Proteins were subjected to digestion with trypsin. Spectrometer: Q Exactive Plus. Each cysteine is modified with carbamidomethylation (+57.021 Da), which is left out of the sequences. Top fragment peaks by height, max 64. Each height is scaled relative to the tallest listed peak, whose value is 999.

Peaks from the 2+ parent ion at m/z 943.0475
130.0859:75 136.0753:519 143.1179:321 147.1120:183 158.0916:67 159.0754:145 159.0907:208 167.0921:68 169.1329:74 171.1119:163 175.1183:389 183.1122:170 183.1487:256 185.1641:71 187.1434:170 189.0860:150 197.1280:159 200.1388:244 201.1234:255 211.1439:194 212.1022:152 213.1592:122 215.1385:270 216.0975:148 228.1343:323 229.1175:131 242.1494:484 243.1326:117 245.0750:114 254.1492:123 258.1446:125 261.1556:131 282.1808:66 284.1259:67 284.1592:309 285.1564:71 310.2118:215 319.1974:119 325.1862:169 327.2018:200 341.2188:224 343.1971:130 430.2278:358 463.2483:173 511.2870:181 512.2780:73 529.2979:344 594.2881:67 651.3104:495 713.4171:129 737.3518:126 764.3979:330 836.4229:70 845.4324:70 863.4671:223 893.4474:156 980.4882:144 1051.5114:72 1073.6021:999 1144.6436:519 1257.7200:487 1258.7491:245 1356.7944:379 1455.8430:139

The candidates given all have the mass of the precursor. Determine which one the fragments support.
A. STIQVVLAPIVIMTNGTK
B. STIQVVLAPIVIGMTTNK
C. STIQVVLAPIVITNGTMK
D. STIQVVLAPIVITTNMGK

Answer: B

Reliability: confident, 99%
Ions assigned: y1-NH3 = 130.0859, int. IG-CO = 143.1179, y1 = 147.1120, int. IG = 171.1119, int. PI-CO = 183.1487, int. VL-CO = 185.1641, int. TI-CO = 187.1434, b2 = 189.0860, int. TI-H2O = 197.1280, int. QV-CO = 200.1388, int. PI = 211.1439, int. VL = 213.1592, int. TI = 215.1385, int. TN = 216.0975, int. QV = 228.1343, int. IQ = 242.1494, y2 = 261.1556, int. LAP = 282.1808, b3-H2O = 284.1592, int. PIV = 310.2118, int. TIQ-H2O = 325.1862, int. QVV = 327.2018, int. IQV = 341.2188, int. TIQ = 343.1971, b4 = 430.2278, y4 = 463.2483, b5-H2O = 511.2870, b5-NH3 = 512.2780, b5 = 529.2979, y5 = 594.2881, y6 = 651.3104, y7 = 764.3979, y8 = 863.4671, y10 = 1073.6021, y11 = 1144.6436, y12 = 1257.7200, y13 = 1356.7944, y14 = 1455.8430